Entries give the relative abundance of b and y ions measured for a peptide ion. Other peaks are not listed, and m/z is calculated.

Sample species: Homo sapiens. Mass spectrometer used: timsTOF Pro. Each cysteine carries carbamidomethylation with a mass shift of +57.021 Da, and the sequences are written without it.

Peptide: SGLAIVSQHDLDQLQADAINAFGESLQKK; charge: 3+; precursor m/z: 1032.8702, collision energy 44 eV
[
  (329.182;60) b4
  (682.844;100) b13 2+
  (756.425;75) b8
  (789.446;39) y7
  (838.934;65) b16 2+
  (1007.552;28) y9
  (1236.622;16) b12
]

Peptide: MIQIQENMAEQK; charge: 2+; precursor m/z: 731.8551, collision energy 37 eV
[
  (373.190;65) b3
  (404.214;79) y3
  (475.251;60) y4
  (606.292;44) y5
  (614.333;60) b5
  (720.334;100) y6
  (849.377;42) y7
  (977.436;60) y8
  (1090.520;48) y9
  (1218.578;17) y10
]

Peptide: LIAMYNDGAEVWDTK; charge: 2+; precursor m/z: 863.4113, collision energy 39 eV
[
  (298.213;53) b3
  (363.187;100) y3
  (549.267;85) y4
  (592.316;84) b5
  (648.335;34) y5
  (821.386;35) b7
  (905.436;56) y8
  (1020.463;17) y9
  (1134.506;70) y10
  (1297.570;50) y11
  (1499.647;29) y13
]

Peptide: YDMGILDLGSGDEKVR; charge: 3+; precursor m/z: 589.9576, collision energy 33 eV
[
  (279.098;100) b2
  (410.138;33) b3
  (424.217;77) y8 2+
  (467.159;100) b4
  (480.759;57) y9 2+
  (538.273;64) y10 2+
  (594.815;69) y11 2+
  (703.373;98) y6
  (745.388;89) y14 2+
  (790.405;99) y7
  (808.355;39) b7
  (847.427;31) y8
  (960.511;92) y9
  (1075.538;31) y10
  (1188.622;39) y11
]

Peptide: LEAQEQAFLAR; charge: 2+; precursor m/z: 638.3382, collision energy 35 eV
[
  (243.134;98) b2
  (314.171;75) b3
  (359.240;73) y3
  (506.309;83) y4
  (577.346;93) y5
  (705.404;100) y6
  (834.447;99) y7
  (917.436;49) b8
  (962.505;62) y8
  (1033.542;37) y9
  (1162.585;100) y10
]

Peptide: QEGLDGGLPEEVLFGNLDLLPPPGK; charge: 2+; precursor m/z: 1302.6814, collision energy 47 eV
[
  (495.293;71) y5
  (543.241;100) b5
  (600.262;61) b6
  (770.368;42) b8
  (1120.636;51) y11
]

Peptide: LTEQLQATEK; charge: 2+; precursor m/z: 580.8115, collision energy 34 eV
[
  (276.155;82) y2
  (377.203;81) y3
  (448.240;93) y4
  (576.299;49) y5
  (689.383;100) y6
  (817.441;72) y7
  (946.484;50) y8
]

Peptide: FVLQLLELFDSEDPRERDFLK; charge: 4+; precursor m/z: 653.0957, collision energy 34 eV
[
  (482.272;86) y7 2+
  (488.287;53) b4
  (522.292;81) y4
  (530.799;95) y8 2+
  (696.349;100) y11 2+
  (753.863;71) y12 2+
  (827.397;80) y13 2+
  (843.497;29) b7
  (883.939;41) y14 2+
  (948.460;18) y15 2+
  (963.537;50) y7
  (1060.590;40) y8
  (1061.544;41) y17 2+
]

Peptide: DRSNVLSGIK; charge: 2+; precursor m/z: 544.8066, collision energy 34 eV
[
  (404.250;100) y4
  (473.210;51) b4
  (517.334;50) y5
  (572.279;85) b5
  (685.363;35) b6
  (817.478;56) y8
  (829.416;57) b8
  (942.500;44) b9
]

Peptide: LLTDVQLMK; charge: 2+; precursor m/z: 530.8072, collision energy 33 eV
[
  (391.237;70) y3
  (618.364;60) y5
  (733.391;75) y6
  (834.439;39) y7
  (947.523;100) y8
]